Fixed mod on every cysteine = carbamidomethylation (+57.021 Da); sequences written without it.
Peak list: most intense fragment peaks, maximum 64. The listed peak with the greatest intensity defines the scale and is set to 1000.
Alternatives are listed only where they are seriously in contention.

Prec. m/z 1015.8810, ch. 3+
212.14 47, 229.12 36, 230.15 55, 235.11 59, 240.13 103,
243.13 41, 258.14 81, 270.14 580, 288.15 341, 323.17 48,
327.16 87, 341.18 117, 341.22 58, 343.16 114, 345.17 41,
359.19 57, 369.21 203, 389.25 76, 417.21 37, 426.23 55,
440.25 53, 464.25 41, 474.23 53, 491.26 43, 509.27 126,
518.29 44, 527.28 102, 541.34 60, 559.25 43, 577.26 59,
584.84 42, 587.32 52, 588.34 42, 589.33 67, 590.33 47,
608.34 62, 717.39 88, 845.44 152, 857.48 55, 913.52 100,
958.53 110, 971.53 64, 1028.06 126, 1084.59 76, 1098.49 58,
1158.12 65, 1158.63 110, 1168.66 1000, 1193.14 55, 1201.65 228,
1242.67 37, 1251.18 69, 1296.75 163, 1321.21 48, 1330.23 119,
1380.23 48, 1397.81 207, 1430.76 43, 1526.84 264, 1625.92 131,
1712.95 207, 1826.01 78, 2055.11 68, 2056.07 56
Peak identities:
389.25 → y3
518.29 → y4
589.33 → y5
717.39 → y6
845.44 → y7
958.53 → y8
1168.66 → y10
584.84 → y10++
1296.75 → y11
1397.81 → y12
1526.84 → y13
1625.92 → y14
1712.95 → y15
1826.01 → y16
913.52 → y16++
2055.11 → y18
1028.06 → y18++
1084.59 → y19++
1158.12 → y20++
1201.65 → y21++
1251.18 → y22++
1330.23 → y24++
288.15 → b3
1193.14 → y21-NH3++
1242.67 → y22-NH3++
1321.21 → y24-H2O++
270.14 → b3-H2O
369.21 → b4-H2O
426.23 → b5-H2O
527.28 → b6-H2O
212.14 → internal TK-H2O
229.12 → internal DL
230.15 → internal TK
235.11 → internal SF
240.13 → internal TVG-H2O
258.14 → internal TVG
341.18 → internal ETK-H2O
343.16 → internal LND
345.17 → internal GTVS
359.19 → internal ETK
1158.63 → y20++ iso1
Leading candidate: SVTVGTVSFLNDLSVETKPLLQQAETLR
Certainty: very strong
Close rivals: none
Modified residues: none
Precursor error: -6.0 ppm
Protein's organism: Nitrospira moscoviensis
Neutral mass: 3044.621 Da
Stretches of unproven order: S1-T3, G5-T6, N11-D12, P19-L20, T26-R28

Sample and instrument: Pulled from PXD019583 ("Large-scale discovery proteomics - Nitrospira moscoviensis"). This sample is of Nitrospira moscoviensis origin. Recorded for this sample: run type: fraction series; strain: M-1; genome: NZ_CP011801.1; material: cells; medium: NOB mineral salts medium with nitrite; setting: membrane bioreactor, steady state; extract: soluble protein fraction, high pH reversed-phase fractionated; fraction: high pH fraction 6. The protease here was trypsin. MS instrument: Q Exactive.